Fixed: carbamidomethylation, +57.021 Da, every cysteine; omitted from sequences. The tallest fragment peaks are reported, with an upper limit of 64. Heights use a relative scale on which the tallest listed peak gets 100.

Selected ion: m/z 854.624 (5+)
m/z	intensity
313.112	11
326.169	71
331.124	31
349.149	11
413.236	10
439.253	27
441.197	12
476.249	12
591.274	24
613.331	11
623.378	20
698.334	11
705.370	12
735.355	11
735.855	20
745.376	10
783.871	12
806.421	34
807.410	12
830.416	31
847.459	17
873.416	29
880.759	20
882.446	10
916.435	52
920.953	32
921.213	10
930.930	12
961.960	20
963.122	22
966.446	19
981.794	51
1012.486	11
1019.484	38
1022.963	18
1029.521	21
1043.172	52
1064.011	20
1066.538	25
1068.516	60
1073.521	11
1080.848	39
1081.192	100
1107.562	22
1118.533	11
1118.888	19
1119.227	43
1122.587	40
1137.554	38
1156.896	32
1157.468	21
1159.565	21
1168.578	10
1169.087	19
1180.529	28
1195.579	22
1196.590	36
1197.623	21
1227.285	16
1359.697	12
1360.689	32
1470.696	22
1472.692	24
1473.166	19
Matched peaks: y6 (705.370); y7 +T (806.421); y9 +FD (1068.516); y10 +K (1196.590); y13++ +GSE (735.355); y15++ +FE (873.416); y16++ +D (930.930); y17++ +A (966.446); y19++ +TI (1073.521); y20++ +K (1137.554); y26+++ (981.794); y27+++ +I (1019.484); y28+++ +A (1043.172); y29+++ +L (1080.848); y30+++ +I (1118.533); y31+++ +D (1156.896); b5 (476.249); b6 +D (591.274); b9 +PID (916.435); b10 +I (1029.521); y12-NH3++ (698.334); internal-DPI (326.169); internal-AGSD (331.124); internal-DILA (413.236); internal-PIDI (439.253); internal-DPID (441.197); internal-PIDILA (623.378); y29+++ isotope (1081.192)
Interpretation: FLAGSDPIDILAIGSCHIDKTIADFEGSEKFDTASCLVR (confidence 0.90)
Formula: C187H294N48O62S2; Monoisotopic mass: 4268.0770 Da; Explained intensity: 55%; Protein: Myo-inositol 2-dehydrogenase putative (PHATR_3639, B5Y3B2); Residues: 192-230

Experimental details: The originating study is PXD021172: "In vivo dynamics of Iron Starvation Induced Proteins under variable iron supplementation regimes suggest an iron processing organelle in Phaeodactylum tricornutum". The sample under study is from Phaeodactylum tricornutum. Sample conditions: material: cells. The peptides result from digestion with trypsin. Acquired on Q Exactive Plus.